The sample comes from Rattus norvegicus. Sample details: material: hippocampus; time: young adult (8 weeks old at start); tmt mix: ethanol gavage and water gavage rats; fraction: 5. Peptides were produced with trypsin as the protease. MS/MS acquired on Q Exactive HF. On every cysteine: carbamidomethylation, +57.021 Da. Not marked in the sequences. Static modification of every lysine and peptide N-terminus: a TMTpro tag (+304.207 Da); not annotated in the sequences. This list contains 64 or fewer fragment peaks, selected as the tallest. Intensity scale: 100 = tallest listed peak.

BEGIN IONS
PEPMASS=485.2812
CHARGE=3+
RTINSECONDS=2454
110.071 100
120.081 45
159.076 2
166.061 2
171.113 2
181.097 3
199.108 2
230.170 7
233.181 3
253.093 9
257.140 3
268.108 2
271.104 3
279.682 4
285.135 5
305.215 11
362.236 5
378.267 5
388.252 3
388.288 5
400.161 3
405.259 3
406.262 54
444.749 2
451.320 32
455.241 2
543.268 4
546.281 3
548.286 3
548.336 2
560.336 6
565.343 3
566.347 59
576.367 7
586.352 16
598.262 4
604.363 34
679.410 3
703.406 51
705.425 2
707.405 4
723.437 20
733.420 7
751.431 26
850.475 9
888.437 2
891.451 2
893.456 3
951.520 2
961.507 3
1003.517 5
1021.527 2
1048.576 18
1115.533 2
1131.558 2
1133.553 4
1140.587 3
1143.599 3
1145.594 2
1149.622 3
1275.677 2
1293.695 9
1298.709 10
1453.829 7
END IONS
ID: TPTFHDK (99%)
Mods: only the fixed ones | Formula: C54[13C]14H106N12[15N]4O18 | Precursor error: -0.3 ppm | Share of listed intensity explained: 81% | Backbone bonds with an ion: 6 of 6 | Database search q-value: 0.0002 | Protein: Cytochrome c oxidase subunit 7B, mitochondrial (Cox7b, P80431) | Species: Rattus norvegicus | Order not shown by the fragments: none
Fragment assignments:
110.071  immonium H
566.347  y2
406.262  b1
703.406  y3
120.081  immonium F
604.363  b3
451.320  y1
751.431  b4
723.437  a4
1048.576  y6
586.352  b3-H2O
305.215  intact tag
850.475  y4
253.093  HD internal
733.420  b4-H2O
1453.829  prec
576.367  a3
1003.517  b6
378.267  a1
285.135  FH internal
598.262  PTFHD internal
257.140  FH-CO internal
181.097  PT-H2O internal
400.161  FHD internal
171.113  PT-CO internal
199.108  PT internal
951.520  y5
444.749  b5 2+
548.336  y2-H2O